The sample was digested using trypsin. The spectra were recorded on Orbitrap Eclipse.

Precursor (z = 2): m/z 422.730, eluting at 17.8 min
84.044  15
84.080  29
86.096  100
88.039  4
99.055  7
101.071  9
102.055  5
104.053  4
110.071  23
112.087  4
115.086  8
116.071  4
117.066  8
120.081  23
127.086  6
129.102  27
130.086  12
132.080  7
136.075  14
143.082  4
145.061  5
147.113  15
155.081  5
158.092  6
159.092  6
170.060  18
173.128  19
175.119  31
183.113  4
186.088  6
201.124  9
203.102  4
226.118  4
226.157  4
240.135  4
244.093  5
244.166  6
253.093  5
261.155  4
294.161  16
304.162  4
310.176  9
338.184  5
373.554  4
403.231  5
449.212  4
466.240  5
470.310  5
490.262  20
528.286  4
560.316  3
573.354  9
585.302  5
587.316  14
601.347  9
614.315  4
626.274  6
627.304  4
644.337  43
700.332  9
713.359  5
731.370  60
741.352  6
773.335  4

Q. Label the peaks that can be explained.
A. 84.04: imm(E-H2O) | 86.10: imm(L/I) | 102.06: imm(E) | 112.09: imm(R-NH3) | 117.07: internal SG-CO | 127.09: internal GP-CO | 145.06: internal SG | 155.08: internal GP | 158.09: y1-NH3 | 173.13: a2 | 175.12: y1 | 183.11: b2-H2O | 201.12: b2 | 240.14: b3-H2O | 294.16: y5^2+ | 304.16: y2 | 403.23: y3 | 490.26: y4 | 587.32: y5 | 627.30: y6-NH3 | 644.34: y6 | 713.36: y7-H2O | 731.37: y7

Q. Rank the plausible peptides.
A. LSGPSVER
Match confidence: 0.99

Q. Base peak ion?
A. m/z 86.096, ion imm(L/I), the immonium ion of leucine or isoleucine.

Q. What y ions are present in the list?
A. y1, y2, y3, y4, y5, y6 and y7.

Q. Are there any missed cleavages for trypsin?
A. Zero.